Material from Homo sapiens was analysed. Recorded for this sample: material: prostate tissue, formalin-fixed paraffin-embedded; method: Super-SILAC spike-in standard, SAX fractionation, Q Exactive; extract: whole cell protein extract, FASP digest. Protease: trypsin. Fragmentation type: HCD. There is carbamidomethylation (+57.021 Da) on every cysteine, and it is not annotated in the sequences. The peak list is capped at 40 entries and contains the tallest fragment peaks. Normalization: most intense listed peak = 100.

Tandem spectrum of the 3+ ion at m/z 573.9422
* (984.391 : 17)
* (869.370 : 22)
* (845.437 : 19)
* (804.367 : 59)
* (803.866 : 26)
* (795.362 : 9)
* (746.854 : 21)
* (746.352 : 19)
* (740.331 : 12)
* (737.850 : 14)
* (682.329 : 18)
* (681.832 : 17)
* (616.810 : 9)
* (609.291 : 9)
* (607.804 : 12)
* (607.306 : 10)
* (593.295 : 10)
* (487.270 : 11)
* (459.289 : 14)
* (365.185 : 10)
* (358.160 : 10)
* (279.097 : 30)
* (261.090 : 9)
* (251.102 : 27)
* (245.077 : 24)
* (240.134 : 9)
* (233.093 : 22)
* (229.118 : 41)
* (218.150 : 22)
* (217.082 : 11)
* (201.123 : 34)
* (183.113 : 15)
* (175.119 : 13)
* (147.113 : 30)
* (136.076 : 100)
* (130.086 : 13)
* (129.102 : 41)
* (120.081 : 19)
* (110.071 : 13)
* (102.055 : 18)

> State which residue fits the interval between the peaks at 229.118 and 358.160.
With a residue mass of 129.043, glutamate (E) matches the gap of 129.042.

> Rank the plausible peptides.
IDEMEEKEQELQAK
Confidence: 99%

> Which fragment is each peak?
  102.055 Imm-E
  129.102 y1-H2O
  130.086 y1-NH3
  147.113 y1
  201.123 a2
  218.150 y2
  229.118 b2
  358.160 b3
  459.289 y4
  487.270 y8²⁺
  607.306 y10-H2O²⁺
  607.804 y10-NH3²⁺
  681.832 y11²⁺
  682.329 y11²⁺ iso1
  746.352 y12²⁺
  746.854 y12²⁺ iso1
  803.866 y13²⁺
  845.437 y7

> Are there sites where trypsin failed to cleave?
Missed after K7; count 1.

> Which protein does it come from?
Sarcolemmal membrane-associated protein (SLMAP, Q14BN4), residues 346 to 359.

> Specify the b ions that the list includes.
b2 and b3.

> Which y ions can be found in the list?
y1, y2, y4, y7, y8, y11, y12 and y13.